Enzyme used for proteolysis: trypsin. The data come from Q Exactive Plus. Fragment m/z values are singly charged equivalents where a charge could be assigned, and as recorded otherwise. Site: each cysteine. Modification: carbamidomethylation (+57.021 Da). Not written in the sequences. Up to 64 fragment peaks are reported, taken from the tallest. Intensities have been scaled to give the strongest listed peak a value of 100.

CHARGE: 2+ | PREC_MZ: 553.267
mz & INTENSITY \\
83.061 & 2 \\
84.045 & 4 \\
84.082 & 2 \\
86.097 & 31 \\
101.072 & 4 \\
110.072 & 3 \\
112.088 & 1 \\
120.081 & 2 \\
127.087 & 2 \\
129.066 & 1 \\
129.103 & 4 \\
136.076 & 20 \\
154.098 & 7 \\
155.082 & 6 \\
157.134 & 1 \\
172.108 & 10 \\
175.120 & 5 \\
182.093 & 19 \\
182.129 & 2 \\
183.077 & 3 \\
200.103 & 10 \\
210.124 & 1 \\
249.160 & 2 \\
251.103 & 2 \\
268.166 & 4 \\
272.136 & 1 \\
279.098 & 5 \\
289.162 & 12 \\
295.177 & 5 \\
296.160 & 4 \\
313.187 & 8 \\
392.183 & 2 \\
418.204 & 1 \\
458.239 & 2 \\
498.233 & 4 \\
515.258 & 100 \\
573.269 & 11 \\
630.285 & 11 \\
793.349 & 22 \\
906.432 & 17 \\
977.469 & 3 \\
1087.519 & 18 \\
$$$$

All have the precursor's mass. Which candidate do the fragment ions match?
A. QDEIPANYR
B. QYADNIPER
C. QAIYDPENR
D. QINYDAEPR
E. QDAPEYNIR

Option C, QAIYDPENR. A count of matched b and y ions gives 2 for A, 2 for B, 10 for C, 2 for D and 2 for E.

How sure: very high
Annotation:
84.045  immonium E-H2O
86.097  immonium L/I
101.072  a1
112.088  immonium R-NH3
136.076  immonium Y
172.108  a2
175.120  y1
182.093  b2-H2O
183.077  b2-NH3
200.103  b2
251.103  internal YD-CO
272.136  y2-NH3
279.098  internal YD
289.162  y2
295.177  b3-H2O
296.160  b3-NH3
313.187  b3
392.183  internal IYD
418.204  y3
458.239  b4-H2O
498.233  y4-NH3
515.258  y4
573.269  b5-H2O
630.285  y5
793.349  y6
906.432  y7
977.469  y8